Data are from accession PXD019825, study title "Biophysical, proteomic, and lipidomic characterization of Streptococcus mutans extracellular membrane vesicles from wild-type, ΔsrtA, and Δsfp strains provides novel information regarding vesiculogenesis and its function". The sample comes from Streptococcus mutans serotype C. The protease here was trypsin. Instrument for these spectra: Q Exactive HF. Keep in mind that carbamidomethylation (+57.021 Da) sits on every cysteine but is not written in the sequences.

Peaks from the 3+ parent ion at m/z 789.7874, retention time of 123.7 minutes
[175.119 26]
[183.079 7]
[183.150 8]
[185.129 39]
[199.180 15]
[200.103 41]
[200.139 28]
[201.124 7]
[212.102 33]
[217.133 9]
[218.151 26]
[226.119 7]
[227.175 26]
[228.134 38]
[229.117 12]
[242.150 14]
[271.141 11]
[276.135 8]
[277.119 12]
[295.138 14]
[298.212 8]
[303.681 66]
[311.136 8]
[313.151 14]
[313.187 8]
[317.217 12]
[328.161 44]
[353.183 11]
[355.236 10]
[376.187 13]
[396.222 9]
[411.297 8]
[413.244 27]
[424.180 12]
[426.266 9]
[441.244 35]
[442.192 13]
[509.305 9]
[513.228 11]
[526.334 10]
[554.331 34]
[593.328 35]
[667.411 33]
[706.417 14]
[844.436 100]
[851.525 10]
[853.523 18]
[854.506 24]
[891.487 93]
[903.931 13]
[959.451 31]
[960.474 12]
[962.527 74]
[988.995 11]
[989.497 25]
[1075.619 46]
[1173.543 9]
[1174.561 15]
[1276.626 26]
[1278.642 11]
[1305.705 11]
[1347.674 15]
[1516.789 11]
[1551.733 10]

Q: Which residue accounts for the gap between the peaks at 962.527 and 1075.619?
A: They sit 113.092 apart, and that matches leucine or isoleucine (L/I) (residue mass 113.084).

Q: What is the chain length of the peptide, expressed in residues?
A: Residue count: 22.

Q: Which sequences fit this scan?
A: AQQLLILAPNTELAGQIFEVAK - 90%

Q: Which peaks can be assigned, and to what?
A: 218.151 y2; 317.217 y3; 593.328 y5; 706.417 y6; 891.487 y8; 962.527 y9; 1075.619 y10; 1305.705 y12; 1516.789 y14; 200.103 b2; 328.161 b3; 441.244 b4; 554.331 b5; 667.411 b6; 851.525 b8; 200.139 y2-H2O; 201.124 y2-NH3; 183.079 b2-NH3; 311.136 b3-NH3; 526.334 a5; 242.150 internal LAG; 295.138 internal PNT-H2O; 298.212 internal ILA; 313.151 internal PNT; 355.236 internal QLL; 376.187 internal FEV; 396.222 internal LAPN; 411.297 internal LILA; 442.192 internal PNTE

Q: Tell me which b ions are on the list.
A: b2, b3, b4, b5, b6 and b8.